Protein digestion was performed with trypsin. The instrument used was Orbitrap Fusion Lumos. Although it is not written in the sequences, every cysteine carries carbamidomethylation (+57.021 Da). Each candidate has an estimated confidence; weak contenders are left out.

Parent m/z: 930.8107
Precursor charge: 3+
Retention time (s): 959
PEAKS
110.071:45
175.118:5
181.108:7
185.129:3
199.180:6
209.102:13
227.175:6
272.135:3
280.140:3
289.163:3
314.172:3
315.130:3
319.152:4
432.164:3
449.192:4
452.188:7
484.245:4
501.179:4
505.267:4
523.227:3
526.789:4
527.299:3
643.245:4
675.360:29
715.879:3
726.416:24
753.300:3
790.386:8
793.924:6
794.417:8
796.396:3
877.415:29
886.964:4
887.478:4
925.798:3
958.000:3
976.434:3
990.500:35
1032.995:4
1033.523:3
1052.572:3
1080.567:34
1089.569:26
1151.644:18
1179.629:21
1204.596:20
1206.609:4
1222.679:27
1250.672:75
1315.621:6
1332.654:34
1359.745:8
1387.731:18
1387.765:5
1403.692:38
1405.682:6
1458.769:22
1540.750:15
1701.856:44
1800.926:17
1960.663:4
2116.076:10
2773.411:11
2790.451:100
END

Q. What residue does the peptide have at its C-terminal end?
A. It is arginine (R).

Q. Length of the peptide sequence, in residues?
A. The peptide is 25 residues long.

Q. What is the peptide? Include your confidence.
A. LLIDRDPEGAVAHAQDVISDLLCNR
How sure: 99%

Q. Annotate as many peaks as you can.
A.
110.071: Imm-H
175.118: y1
181.108: AH-CO internal
199.180: a2
209.102: AH internal
227.175: b2
272.135: y2-NH3
280.140: AHA internal
289.163: y2
315.130: AQD internal
432.164: y3-NH3
449.192: y3
452.188: HAQD internal
505.267: b9++
675.360: y5
726.416: b6
790.386: y6
793.924: b15++
877.415: y7
990.500: y8
1052.572: a10
1080.567: b10
1089.569: y9
1151.644: a11
1179.629: b11
1204.596: y10
1222.679: a12
1250.672: b12
1315.621: y11-NH3
1332.654: y11
1387.731: b13
1403.692: y12
1458.769: b14
1540.750: y13
1701.856: b16
1800.926: b17
2116.076: b20